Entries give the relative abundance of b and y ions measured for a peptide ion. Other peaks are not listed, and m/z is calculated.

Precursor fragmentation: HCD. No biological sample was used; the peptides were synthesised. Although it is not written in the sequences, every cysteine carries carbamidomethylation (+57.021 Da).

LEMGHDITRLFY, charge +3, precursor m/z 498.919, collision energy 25
182.0812 (56) [y1]
243.1339 (235) [b2]
284.6310 (17) [b5^2]
329.1496 (31) [y2]
342.1445 (25) [b6^2]
374.1744 (3) [b3]
398.6866 (4) [b7^2]
431.1959 (1) [b4]
442.2336 (9) [y3]
527.2609 (41) [b9^2]
532.7798 (160) [y8^2]
561.2905 (148) [y9^2]
568.2548 (4) [b5]
583.8030 (39) [b10^2]
598.3348 (19) [y4]
626.8108 (999) [y10^2]
657.3372 (61) [b11^2]
691.3321 (653) [y11^2]
699.3824 (85) [y5]
796.3658 (1) [b7]
812.4665 (42) [y6]
927.4935 (65) [y7]
1053.5146 (4) [b9]
1064.5524 (3) [y8]
1121.5739 (9) [y9]
1166.5986 (1) [b10]

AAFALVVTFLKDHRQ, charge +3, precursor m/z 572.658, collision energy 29
143.0815 (201) [b2]
147.0764 (84) [y1]
290.1499 (292) [b3]
303.1775 (21) [y2]
361.1870 (125) [b4]
440.2365 (332) [y3]
472.2591 (66) [y7^2]
474.2711 (50) [b5]
522.7829 (145) [y8^2]
555.2634 (86) [y4]
572.3171 (546) [y9^2]
573.3395 (101) [b6]
621.8513 (703) [y10^2]
678.3933 (985) [y11^2]
683.3583 (89) [y5]
713.9119 (999) [y12^2]
787.4461 (899) [y13^2]
796.4424 (67) [y6]
822.9647 (128) [y14^2]
943.5108 (83) [y7]
1044.5585 (97) [y8]
1143.6270 (48) [y9]

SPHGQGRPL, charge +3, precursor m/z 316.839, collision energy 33
132.1019 (76) [y1]
161.5791 (53) [b3^2]
185.0921 (53) [b2]
229.1547 (438) [y2]
382.7117 (393) [y7^2]
442.2773 (277) [y4]
570.3358 (94) [y5]
627.3573 (999) [y6]
764.4162 (102) [y7]

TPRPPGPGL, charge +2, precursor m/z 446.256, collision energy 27
132.1019 (132) [y1]
199.1077 (79) [b2]
226.6344 (19) [b4^2]
286.1761 (351) [y3]
303.6715 (47) [b6^2]
343.1976 (64) [y4]
352.1979 (70) [b7^2]
355.2088 (162) [b3]
380.7086 (313) [b8^2]
395.7321 (792) [y8^2]
440.2504 (60) [y5]
452.2616 (39) [b4]
537.3031 (315) [y6]
606.3358 (999) [b6]
693.4042 (341) [y7]
760.4100 (377) [b8]
790.4570 (273) [y8]

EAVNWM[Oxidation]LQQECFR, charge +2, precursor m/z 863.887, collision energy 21
175.1190 (245) [y1]
201.0870 (227) [b2]
300.1554 (184) [b3]
322.1874 (246) [y2]
414.1983 (243) [b4]
482.2180 (544) [y3]
564.2523 (35) [y8^2]
600.2776 (263) [b5]
611.2606 (596) [y4]
657.2919 (379) [y9^2]
714.3134 (999) [y10^2]
739.3192 (781) [y5]
747.3130 (227) [b6]
763.8476 (572) [y11^2]
799.3661 (51) [y12^2]
860.3971 (213) [b7]
867.3777 (855) [y6]
980.4619 (755) [y7]
988.4557 (171) [b8]
1116.5143 (132) [b9]
1127.4972 (776) [y8]
1245.5569 (116) [b10]
1313.5765 (409) [y9]
1405.5875 (53) [b11]
1427.6195 (309) [y10]
1526.6879 (21) [y11]
1552.6559 (49) [b12]